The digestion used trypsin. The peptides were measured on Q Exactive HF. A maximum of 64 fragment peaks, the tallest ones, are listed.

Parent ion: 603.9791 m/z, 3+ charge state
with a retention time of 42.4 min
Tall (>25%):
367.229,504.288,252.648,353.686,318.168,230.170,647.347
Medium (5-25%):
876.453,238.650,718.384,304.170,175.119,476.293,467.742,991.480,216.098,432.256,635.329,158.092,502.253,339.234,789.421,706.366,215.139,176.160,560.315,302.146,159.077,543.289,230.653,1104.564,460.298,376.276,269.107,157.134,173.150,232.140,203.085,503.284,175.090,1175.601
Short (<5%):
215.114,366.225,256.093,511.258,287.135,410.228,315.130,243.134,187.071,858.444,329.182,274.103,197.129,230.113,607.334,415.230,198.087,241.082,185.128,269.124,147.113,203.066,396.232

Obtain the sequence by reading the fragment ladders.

Precursor: m/z 603.9791; charge: 3+; neutral mass: 1808.915 Da.

y ions, from the C-terminus, starting at water plus a proton (19.018):
y1 175.119: +156.101 = R
y2 232.140: +57.021 = G
y4 432.256: +200.116 = tentatively L/I + S, or T + V, order unknown
y5 560.315: +128.059 = Q
y6 647.347: +87.032 = S
y7 718.384: +71.037 = A
y8 789.421: +71.037 = A
y9 876.453: +87.032 = S
y10 991.480: +115.027 = D
y11 1104.564: +113.084 = L/I
y12 1175.601: +71.037 = A
Mass difference, last y ion to MH+: 634.32 = a gap of unknown composition

Stepping through the b ions from the N-terminus, beginning from a proton (1.007):
b1 367.229: +366.222 = H with the terminal +229.16
b2 504.288: +137.059 = H
b3 635.329: +131.041 = M
b4 706.366: +71.037 = A

Putting the steps together: [TMT6plex]-HHMALDSAASQ[200.116 Da]GR. This is not a full sequence. Each L may be isoleucine.

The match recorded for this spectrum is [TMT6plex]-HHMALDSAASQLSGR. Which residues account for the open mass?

The gap of 200.116 is LS, calculated 200.116.
Total: 1808.915 Da calculated, 1808.915 Da from the precursor.

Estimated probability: 99%
Peaks accounted for: 367.23 b1, 504.29 b2, 252.65 b2(2+), 353.69 b4(2+), 318.17 b3(2+), 230.17 whole tag, 647.35 y6, 876.45 y9, 718.38 y7, 175.12 y1, 476.29 a2, 467.74 b6(2+), 991.48 y10, 216.10 int. SQ, 432.26 y4, 635.33 b3, 158.09 y1-NH3, 502.25 b7-H2O(2+), 339.23 a1, 789.42 y8, 706.37 b4, 560.32 y5, 302.15 y3-NH3, 159.08 int. SA, 543.29 y5-NH3, 1104.56 y11, 269.11 int. HM, 157.13 int. AL-CO, 232.14 y2, 203.09 int. MA, 175.09 int. MA-CO, 1175.60 y12, 215.11 y2-NH3, 256.09 int. DSA-H2O, 511.26 b7(2+), 287.14 int. ASQ, 410.23 b5(2+), 858.44 y9-H2O, 329.18 int. SQL, 274.10 int. DSA, 230.11 int. SAA, 607.33 a3, 415.23 y4-NH3, 198.09 int. SQ-H2O, 185.13 int. AL, 269.12 int. ASQ-H2O, 203.07 int. DS